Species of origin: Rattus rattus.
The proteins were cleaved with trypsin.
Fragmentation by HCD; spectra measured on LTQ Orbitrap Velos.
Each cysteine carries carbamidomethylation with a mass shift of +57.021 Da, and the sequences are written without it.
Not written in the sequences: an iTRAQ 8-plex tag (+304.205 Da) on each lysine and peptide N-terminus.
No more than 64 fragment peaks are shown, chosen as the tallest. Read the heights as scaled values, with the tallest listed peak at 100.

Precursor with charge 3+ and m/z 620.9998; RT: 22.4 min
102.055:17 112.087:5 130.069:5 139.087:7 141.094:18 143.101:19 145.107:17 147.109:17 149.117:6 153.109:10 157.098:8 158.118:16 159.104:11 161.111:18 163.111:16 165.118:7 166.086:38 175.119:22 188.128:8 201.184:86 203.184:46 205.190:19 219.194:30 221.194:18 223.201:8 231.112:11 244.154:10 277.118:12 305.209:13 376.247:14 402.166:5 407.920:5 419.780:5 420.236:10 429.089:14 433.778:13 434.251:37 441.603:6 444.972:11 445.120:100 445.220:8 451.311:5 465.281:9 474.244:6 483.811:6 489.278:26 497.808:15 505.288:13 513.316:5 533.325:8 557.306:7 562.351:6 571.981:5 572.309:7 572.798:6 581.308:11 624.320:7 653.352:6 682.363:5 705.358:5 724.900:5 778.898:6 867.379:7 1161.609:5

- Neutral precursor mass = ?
  1859.978 Da, which is the difference m/z − 1.00728 multiplied by 3.

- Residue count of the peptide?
  Residues: 10.

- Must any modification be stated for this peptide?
  Negative.

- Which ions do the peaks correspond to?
  - 166.086: y_1
- 434.251: b_1
- 102.055: Imm-E
- 497.808: b_3(2+)
- 305.209: whole tag
- 433.778: b_2(2+)
- 277.118: y_2-H2O
- 533.325: b_4(2+)
- 867.379: y_7
- 724.900: b_7-NH3(2+)
- 112.087: Imm-R-NH3
- 705.358: y_9-H2O(2+)

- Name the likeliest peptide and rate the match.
  #1 EKQAREDTEF: confident, 99%

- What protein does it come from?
  Calcyclin-binding protein (Cacybp, Q6AYK6, Rattus norvegicus), residues 220 to 229.

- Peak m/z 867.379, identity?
  m/z 867.379 is identified as y_7, representing the last 7 residues (AREDTEF), charge 1+.